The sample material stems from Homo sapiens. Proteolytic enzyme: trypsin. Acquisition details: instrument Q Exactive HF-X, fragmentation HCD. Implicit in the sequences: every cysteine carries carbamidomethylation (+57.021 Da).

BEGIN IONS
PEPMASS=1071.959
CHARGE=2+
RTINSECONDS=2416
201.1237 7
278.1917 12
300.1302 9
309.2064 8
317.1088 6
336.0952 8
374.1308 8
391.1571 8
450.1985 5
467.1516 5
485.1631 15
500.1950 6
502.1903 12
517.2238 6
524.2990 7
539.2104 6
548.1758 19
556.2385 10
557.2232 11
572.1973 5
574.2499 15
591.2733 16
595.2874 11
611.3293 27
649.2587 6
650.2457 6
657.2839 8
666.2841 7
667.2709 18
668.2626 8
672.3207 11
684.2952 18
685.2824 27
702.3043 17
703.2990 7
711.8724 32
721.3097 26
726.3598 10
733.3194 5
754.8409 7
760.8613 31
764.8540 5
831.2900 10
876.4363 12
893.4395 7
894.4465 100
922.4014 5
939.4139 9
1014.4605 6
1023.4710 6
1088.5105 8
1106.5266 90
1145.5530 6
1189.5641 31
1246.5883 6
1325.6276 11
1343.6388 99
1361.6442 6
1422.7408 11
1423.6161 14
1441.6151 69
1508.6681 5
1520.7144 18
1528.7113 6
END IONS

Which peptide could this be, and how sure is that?
SLSDNGQPGT[Phospho]PDPADSGGTSAK[Label:2H(4)]
Estimated confidence: 0.99

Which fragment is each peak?
201.1237 is b2 | 300.1302 is internal NGQ | 309.2064 is y3 | 317.1088 is internal SDN | 336.0952 is internal PGT[Phospho] | 374.1308 is internal SDNG | 500.1950 is b5-NH3 | 517.2238 is b5 | 524.2990 is y6 | 548.1758 is internal PGT[Phospho]PD | 556.2385 is b6-H2O | 557.2232 is b6-NH3 | 574.2499 is b6 | 595.2874 is y13-H3PO4++ | 611.3293 is y7 | 672.3207 is y15-H3PO4++ | 684.2952 is b7-H2O | 685.2824 is b7-NH3 | 702.3043 is b7 | 721.3097 is y15++ | 726.3598 is y8 | 764.8540 is y17-H3PO4++ | 876.4363 is y10-H2O | 894.4465 is y10 | 939.4139 is b10-H3PO4 | 1088.5105 is y12-H2O | 1106.5266 is y12 | 1189.5641 is y13-H3PO4 | 1246.5883 is y14-H3PO4 | 1343.6388 is y15-H3PO4 | 1423.6161 is y15-H2O | 1441.6151 is y15 | 1528.7113 is y17-H3PO4

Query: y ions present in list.
y3, y6, y7, y8, y10, y12 and y15.